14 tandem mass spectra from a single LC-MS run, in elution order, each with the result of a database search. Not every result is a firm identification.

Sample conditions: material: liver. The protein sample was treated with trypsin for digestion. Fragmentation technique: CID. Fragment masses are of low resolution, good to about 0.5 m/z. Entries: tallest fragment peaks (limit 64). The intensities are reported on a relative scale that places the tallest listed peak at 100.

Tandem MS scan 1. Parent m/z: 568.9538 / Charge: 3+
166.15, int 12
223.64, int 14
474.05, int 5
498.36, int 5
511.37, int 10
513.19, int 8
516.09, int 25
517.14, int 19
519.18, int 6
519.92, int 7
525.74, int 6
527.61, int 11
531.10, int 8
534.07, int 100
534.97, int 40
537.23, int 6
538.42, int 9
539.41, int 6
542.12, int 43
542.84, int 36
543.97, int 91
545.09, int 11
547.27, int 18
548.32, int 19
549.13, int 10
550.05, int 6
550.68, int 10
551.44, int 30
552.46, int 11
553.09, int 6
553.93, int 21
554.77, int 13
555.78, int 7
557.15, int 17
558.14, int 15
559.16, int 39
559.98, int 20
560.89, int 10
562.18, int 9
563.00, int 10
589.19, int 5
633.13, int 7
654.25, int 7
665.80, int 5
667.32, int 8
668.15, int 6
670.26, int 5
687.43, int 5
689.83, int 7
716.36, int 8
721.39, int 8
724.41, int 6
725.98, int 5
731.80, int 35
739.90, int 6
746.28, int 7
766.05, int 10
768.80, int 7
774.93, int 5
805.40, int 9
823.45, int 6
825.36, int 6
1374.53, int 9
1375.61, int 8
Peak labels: 166.15 y2²⁺ +RR, 223.64 y3²⁺ +D, 689.83 y11²⁺, 746.28 y12²⁺ +L, 724.41 b5, 825.36 b6 +T, 1374.53 b11, 766.05 b12²⁺ +R, 716.36 y6-NH3, 525.74 y9-H2O²⁺, 563.00 p-H2O³⁺, 1375.61 b11 isotope
Peptide candidates:
  (+57.02)-RLFYSTFATDDRR (moderate)

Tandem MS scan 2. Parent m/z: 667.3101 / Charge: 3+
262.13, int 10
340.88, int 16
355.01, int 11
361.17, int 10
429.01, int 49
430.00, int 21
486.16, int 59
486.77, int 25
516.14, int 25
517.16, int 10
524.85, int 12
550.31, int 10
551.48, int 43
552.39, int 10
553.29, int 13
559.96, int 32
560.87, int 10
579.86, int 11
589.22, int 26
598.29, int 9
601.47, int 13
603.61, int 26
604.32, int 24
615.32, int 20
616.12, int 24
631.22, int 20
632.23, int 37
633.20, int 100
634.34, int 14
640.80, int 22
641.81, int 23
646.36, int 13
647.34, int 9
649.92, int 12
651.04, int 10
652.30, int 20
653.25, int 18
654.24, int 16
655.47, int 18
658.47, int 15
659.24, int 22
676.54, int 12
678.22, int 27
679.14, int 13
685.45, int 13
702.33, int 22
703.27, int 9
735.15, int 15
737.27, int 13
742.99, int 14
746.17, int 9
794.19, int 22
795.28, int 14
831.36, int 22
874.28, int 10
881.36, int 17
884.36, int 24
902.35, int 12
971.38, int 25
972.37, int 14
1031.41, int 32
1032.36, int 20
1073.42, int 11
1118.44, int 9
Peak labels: -
Peptide candidates: none found

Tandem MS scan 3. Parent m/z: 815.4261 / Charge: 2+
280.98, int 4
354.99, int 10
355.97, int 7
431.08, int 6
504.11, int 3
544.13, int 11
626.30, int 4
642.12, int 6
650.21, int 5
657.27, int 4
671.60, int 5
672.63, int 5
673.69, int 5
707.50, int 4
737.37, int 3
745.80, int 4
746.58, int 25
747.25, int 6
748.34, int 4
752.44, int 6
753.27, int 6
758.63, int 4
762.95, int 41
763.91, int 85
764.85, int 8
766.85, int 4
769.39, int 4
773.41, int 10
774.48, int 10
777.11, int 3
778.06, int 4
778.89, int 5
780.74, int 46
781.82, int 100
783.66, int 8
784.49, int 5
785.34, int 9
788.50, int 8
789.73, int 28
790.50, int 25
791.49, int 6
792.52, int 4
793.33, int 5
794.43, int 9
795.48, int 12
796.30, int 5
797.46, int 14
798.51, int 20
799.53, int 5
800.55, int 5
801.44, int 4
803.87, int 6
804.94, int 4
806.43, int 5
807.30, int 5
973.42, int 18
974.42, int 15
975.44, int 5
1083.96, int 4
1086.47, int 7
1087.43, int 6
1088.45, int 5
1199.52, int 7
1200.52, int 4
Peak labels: 626.30 y6, 973.42 y9 +PHI, 1086.47 y10 +L, 1199.52 y11 +I, 431.08 b3 +(+57.02)-NC(+57.02)V, 544.13 b4 +I, 657.27 b5 +L, 737.37 b6-NH3, 1200.52 y11 isotope
Peptide candidates:
  (+57.02)-NC(+57.02)VILPHIGSATYK (very weak)

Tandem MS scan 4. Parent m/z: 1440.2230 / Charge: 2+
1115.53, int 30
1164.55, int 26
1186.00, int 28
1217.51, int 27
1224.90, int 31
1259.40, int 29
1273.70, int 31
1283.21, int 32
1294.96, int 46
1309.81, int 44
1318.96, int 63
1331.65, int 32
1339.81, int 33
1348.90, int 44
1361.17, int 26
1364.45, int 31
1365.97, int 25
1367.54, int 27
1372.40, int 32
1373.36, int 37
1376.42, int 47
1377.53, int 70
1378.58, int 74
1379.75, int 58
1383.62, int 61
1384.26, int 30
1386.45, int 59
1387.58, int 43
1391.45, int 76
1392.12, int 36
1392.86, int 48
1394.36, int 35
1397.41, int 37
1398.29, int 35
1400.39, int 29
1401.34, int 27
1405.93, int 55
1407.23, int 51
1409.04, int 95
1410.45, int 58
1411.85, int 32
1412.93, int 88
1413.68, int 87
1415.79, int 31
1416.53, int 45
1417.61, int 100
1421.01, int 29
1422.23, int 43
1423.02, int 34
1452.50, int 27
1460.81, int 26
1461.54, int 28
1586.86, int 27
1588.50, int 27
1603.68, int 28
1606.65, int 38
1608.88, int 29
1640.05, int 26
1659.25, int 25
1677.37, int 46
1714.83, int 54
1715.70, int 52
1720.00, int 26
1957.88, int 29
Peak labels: 1115.53 y11, 1386.45 y14 +IAS, 1186.00 y23²⁺, 1164.55 b10, 1364.45 b12 +EA, 1606.65 b14 +Q(+0.98)I, 1588.50 b14-H2O, 1387.58 y14 isotope
Peptide candidates:
  KNHEEEVQGLEAQ(+0.98)IASSGLTVEVDAPK (very weak)

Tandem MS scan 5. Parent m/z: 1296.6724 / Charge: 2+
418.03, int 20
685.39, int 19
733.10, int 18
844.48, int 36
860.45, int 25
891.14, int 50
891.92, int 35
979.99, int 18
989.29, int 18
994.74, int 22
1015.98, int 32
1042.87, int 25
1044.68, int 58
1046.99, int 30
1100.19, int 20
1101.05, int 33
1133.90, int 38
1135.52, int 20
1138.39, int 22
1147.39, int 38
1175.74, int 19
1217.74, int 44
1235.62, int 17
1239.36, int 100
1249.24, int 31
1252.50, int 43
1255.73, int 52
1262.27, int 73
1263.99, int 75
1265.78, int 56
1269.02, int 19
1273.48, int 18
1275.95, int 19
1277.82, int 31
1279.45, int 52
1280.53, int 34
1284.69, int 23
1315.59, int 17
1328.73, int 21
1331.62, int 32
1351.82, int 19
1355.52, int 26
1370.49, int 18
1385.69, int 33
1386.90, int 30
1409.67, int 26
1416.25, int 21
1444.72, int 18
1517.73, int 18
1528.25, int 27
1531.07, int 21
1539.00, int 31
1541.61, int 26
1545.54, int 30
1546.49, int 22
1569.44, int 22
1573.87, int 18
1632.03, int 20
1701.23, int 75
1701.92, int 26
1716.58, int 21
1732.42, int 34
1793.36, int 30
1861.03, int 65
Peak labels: 418.03 y4, 860.45 y8, 1385.69 y12, 1545.54 y13 +C(+57.02), 1015.98 y19²⁺, 1101.05 y21²⁺ +LG, 1217.74 y23²⁺ +YA, 1546.49 y13 isotope
Peptide candidates:
  SAYALGGLGSGIC(+57.02)PNKE(+57.02)TLIDLGTK (very weak)
  SAYALGGLGSGIC(+57.02)PNK(+57.02)ETLIDLGTK (very weak)
  SAYALGGLGSGIC(+57.02)PNKETLID(+57.02)LGTK (very weak)

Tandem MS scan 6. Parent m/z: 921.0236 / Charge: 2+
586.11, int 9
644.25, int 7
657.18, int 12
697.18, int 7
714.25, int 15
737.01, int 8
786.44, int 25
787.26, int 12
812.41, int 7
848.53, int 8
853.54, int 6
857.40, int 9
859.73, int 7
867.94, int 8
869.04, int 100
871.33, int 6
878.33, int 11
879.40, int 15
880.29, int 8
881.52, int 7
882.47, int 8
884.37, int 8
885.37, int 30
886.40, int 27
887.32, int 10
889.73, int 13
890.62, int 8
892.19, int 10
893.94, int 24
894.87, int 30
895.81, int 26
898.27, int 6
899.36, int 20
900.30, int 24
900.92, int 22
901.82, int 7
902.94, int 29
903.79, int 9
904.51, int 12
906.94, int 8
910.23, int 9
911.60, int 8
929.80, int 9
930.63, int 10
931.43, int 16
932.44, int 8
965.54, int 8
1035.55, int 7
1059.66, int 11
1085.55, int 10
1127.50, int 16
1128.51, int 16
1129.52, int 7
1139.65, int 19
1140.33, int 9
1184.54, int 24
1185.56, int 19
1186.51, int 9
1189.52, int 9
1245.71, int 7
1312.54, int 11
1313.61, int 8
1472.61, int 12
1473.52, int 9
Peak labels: 644.25 y6, 931.43 y9 +GMV, 1127.50 y11 +PV, 1184.54 y12 +G, 1312.54 y14 +GA, 1472.61 y15 +C(+57.02), 737.01 y15²⁺, 786.44 y16²⁺ +V, 586.11 b5, 657.18 b6 +A, 714.25 b7 +G, 910.23 b9 +PV, 857.40 y8-NH3, 697.18 b7-NH3, 932.44 y9 isotope, 1185.56 y12 isotope, 1313.61 y14 isotope, 1473.52 y15 isotope
Peptide candidates:
  (+57.02)-VLVC(+57.02)GAGPVGMVTLLVAK (very weak)

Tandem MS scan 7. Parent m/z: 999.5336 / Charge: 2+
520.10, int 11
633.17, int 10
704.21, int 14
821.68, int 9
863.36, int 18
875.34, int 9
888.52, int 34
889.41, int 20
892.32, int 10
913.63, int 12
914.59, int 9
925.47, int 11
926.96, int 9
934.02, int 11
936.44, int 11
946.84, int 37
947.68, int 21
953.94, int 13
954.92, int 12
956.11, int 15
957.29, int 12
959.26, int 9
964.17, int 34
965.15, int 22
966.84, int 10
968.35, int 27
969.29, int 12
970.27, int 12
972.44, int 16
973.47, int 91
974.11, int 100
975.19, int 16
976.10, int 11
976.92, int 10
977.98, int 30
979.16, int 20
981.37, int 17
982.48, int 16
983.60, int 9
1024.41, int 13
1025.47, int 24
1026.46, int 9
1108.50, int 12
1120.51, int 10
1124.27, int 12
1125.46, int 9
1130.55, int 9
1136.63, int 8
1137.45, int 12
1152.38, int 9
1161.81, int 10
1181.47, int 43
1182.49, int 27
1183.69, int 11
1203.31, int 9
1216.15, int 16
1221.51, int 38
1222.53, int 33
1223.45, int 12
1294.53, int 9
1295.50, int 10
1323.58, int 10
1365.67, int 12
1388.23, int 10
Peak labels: 888.52 y8, 1025.47 y9 +H, 1181.47 y11 +GV, 1294.53 y12 +I, 1365.67 y13 +A, 821.68 y15²⁺ +YL, 520.10 b4, 633.17 b5 +L, 704.21 b6 +A, 973.47 b9 +IGV, 1221.51 b11-H2O, 889.41 y8 isotope, 1026.46 y9 isotope, 1182.49 y11 isotope, 1222.53 b11-H2O isotope
Peptide candidates:
  (+57.02)-ALDYLAIGVHELAAISER (very weak)

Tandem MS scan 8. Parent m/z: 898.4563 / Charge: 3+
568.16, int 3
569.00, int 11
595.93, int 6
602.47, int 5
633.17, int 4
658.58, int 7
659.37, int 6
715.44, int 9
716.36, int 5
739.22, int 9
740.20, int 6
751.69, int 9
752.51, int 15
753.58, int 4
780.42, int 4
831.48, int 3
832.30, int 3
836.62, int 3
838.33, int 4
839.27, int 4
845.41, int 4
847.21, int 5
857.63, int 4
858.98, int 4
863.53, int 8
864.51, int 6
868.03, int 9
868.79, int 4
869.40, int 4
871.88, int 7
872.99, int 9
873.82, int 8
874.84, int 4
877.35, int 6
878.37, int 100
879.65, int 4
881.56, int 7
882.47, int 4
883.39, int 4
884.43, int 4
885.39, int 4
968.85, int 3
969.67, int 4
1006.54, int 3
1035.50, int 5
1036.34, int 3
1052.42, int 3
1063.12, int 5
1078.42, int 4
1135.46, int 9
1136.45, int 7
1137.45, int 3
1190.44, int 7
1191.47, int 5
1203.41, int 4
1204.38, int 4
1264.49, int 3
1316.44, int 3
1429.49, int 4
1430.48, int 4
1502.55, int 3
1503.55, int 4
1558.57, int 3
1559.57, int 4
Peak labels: 739.22 y6, 838.33 y7 +V, 1135.46 y10 +PLS, 1264.49 y11 +E, 1203.41 b11, 1316.44 b12 +L, 1429.49 b13 +I, 715.44 b13²⁺, 1558.57 b14 +E, 569.00 y4 or b5, 1136.45 y10 isotope, 1204.38 b11 isotope, 1430.48 b13 isotope, 1559.57 b14 isotope
Peptide candidates:
  (+57.02)-LPDSVTFEEGALIEPLSVGIYAC(+57.02)R (very weak)

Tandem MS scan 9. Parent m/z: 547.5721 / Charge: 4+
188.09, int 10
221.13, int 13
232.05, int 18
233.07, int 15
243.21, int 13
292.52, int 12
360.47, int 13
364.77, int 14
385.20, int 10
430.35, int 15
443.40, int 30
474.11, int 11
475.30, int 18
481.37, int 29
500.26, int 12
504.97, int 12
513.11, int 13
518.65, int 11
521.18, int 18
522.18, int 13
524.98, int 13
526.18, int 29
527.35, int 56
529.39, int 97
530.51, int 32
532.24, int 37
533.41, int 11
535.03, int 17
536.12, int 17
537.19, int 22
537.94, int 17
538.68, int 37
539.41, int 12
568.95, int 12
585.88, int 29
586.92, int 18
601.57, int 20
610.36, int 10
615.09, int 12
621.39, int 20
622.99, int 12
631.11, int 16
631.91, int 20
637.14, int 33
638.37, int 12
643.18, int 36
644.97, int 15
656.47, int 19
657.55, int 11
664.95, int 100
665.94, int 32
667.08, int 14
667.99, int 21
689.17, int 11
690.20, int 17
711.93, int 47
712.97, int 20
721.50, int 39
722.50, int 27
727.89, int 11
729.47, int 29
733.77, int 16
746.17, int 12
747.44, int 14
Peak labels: 585.88 y10²⁺, 621.39 y11²⁺ +A, 664.95 y12²⁺ +S, 721.50 y13²⁺ +L, 532.24 b5, 643.18 y18³⁺ or b13-H2O²⁺, 533.41 b5 isotope
Peptide candidates:
  LFGLTTILSATALGFLAH(+57.02)KR (weak)
  LFGLTTILSATALGFLAHK(+57.02)R (very weak)

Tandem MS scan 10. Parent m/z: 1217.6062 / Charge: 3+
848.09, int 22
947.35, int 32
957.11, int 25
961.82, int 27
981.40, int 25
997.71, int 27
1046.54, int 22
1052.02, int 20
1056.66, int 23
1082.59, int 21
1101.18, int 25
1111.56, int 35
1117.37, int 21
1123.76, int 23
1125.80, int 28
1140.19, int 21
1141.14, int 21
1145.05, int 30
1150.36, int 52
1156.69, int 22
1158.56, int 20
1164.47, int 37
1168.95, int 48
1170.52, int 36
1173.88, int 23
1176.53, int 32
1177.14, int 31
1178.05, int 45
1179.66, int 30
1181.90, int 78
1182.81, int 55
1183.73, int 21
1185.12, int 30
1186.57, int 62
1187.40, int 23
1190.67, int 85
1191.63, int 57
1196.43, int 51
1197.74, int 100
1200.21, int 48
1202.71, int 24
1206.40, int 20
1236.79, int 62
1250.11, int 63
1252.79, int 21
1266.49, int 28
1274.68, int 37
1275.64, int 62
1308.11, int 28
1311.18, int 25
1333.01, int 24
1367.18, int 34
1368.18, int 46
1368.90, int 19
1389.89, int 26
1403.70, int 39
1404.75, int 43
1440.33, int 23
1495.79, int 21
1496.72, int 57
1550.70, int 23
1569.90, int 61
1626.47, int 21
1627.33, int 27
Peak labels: 947.35 y17²⁺, 1368.18 y25²⁺, 1403.70 y26²⁺ +A, 1496.72 y28²⁺ +DA, 1101.18 b21-H2O²⁺
Peptide candidates:
  VAEVLFDAADANAIEEVNLAYEN(+0.98)VKEVDGLDVSK (very weak)
  VAEVLFDAADANAIEEVN(+0.98)LAYENVKEVDGLDVSK (very weak)
  VAEVLFDAADAN(+0.98)AIEEVNLAYENVKEVDGLDVSK (very weak)

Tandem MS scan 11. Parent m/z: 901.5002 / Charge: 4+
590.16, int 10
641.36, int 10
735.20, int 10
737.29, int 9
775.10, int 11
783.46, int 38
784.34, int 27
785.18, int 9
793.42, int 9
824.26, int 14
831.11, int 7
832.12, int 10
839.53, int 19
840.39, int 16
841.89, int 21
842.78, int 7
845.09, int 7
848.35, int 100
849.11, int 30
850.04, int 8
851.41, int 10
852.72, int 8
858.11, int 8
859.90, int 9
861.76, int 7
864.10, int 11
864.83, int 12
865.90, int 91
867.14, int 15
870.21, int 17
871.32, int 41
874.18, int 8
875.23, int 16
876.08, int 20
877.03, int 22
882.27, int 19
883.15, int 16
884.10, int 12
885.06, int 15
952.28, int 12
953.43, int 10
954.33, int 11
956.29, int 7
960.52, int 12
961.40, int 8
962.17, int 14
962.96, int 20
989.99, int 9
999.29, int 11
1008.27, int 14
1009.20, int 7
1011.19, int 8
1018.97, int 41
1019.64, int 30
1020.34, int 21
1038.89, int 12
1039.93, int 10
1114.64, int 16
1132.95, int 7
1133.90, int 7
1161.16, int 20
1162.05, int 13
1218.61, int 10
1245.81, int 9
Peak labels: 590.16 y5, 737.29 y6 +F, 824.26 y7 +S, 1018.97 y17²⁺, 1132.95 y19²⁺ +NI, 1161.16 y20²⁺ +G, 641.36 b13²⁺, 783.46 b16²⁺ +GNI, 960.52 b19²⁺ +LQI, 1245.81 b24²⁺
Peptide candidates:
  GKLPPGPTPLPIIGNILQIDVKDIC(+57.02)QSFTNLSR as its M+1 isotope (very strong)
Formula: C162H269N43O47S; Theoretical neutral mass: 3600.9702 Da

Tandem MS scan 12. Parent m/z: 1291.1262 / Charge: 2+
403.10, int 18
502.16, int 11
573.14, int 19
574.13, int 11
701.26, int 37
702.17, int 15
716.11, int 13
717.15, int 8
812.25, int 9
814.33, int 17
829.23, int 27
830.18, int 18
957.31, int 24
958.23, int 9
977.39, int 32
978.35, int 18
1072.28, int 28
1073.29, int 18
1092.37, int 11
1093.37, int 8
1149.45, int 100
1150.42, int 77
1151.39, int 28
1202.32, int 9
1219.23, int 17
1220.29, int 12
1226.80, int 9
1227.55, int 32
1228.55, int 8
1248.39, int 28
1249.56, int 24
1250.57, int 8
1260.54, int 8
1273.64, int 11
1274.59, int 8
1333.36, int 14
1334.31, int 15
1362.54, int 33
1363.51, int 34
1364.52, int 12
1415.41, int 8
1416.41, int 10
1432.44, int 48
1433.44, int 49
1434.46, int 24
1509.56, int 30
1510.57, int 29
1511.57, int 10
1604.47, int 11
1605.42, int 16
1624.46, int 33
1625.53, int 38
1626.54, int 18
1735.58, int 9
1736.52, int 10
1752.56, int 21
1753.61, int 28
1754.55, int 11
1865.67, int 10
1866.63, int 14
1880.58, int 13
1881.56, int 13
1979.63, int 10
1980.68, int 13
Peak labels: 403.10 y3 +LDR, 502.16 y4 +V, 573.14 y5 +A, 701.26 y6 +Q, 814.33 y7 +I, 977.39 y8 +Y, 1092.37 y9 +D, 1149.45 y10 +G, 1248.39 y11 +V, 1362.54 y12 +N, 1509.56 y13 +F, 1624.46 y14 +D, 1752.56 y15 +Q, 1865.67 y16 +L, 1227.55 y21²⁺, 716.11 b6, 829.23 b7 +L, 957.31 b8 +Q, 1072.28 b9 +D, 1219.23 b10 +F, 1333.36 b11 +N, 1432.44 b12 +V, 1604.47 b14 +GD, 1880.58 b16 +YI, 812.25 b7-NH3, 1202.32 b10-NH3, 1415.41 b12-NH3, 702.17 y6 isotope, 830.18 b7 isotope, 958.23 b8 isotope, 978.35 y8 isotope, 1073.29 b9 isotope, 1093.37 y9 isotope, 1150.42 y10 isotope, 1220.29 b10 isotope, 1249.56 y11 isotope, 1334.31 b11 isotope, 1363.51 y12 isotope, 1433.44 b12 isotope, 1510.57 y13 isotope, 1625.53 y14 isotope, 1753.61 y15 isotope, 1866.63 y16 isotope, 1881.56 b16 isotope
Peptide candidates:
  (+57.02)-APNDFNLQDFNVGDYIQAVLDR (moderate)

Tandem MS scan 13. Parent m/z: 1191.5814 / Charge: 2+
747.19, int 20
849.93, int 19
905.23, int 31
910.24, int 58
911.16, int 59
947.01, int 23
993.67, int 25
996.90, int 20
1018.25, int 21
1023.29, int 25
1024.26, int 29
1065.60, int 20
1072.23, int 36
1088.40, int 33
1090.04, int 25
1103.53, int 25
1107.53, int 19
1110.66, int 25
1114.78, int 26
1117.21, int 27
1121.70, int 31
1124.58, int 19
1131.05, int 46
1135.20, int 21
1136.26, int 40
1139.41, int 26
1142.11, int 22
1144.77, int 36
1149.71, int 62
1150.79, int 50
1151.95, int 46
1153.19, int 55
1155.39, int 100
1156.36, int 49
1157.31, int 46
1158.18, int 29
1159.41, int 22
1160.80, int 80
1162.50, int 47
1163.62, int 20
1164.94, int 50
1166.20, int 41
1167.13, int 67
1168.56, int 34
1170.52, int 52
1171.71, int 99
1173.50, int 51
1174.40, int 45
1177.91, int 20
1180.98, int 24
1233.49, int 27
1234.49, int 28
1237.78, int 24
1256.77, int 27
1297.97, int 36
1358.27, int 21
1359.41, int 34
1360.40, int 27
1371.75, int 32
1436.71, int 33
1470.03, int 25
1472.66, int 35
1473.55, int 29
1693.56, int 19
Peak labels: 747.19 y7, 910.24 y8 +Y, 1023.29 y9 +I, 1136.26 y10 +L, 1693.56 y15, 905.23 b8, 1018.25 b9 +I, 1359.41 b12 +LDL, 1472.66 b13 +I, 1233.49 y11-H2O, 1360.40 b12 isotope, 1473.55 b13 isotope
Peptide candidates:
  (+57.02)-SGTTWVSEILDLIYNNGDAEK (weak)

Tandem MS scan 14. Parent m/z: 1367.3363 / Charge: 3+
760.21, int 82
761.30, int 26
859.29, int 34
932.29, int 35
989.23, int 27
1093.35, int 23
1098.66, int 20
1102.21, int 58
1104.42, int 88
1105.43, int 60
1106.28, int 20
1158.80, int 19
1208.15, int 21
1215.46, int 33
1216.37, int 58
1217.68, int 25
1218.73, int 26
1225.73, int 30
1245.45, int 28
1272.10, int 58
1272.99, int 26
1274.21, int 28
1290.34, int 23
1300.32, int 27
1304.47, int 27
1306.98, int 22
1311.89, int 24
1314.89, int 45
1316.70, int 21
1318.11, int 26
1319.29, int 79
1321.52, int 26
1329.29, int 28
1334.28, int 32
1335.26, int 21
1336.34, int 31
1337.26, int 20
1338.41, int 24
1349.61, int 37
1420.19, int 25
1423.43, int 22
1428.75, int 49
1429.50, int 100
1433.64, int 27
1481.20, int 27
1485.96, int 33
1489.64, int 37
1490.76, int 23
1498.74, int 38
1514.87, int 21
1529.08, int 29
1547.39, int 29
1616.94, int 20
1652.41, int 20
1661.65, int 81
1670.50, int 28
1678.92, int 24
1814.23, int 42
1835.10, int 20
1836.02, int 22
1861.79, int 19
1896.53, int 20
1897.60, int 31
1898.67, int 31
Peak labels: 760.21 y6, 859.29 y7 +V, 1104.42 y10 +GST, 1217.68 y11 +L, 1433.64 y13 +DT, 1102.21 y19²⁺, 1158.80 y20²⁺ +L, 1215.46 y21²⁺ +N, 1272.10 y22²⁺ +L, 1336.34 y23²⁺ +Q, 1428.75 y25²⁺ +GQ, 1529.08 y27²⁺ +SL, 1861.79 y33²⁺, 1300.32 b12, 1670.50 b30²⁺, 761.30 y6 isotope, 1105.43 y10 isotope
Peptide candidates:
  DYVSQFESSSLGQQLNLNLLENWDTLGSTVSQLQER as its M+1 isotope (very weak)
  DYVSQFESSSLGQQLNLNLLEN(+0.98)WDTLGSTVSQLQER (very weak)
  DYVSQFESSSLGQQLN(+0.98)LNLLENWDTLGSTVSQLQER (very weak)
  DYVSQ(+0.98)FESSSLGQQLNLNLLENWDTLGSTVSQLQER (very weak)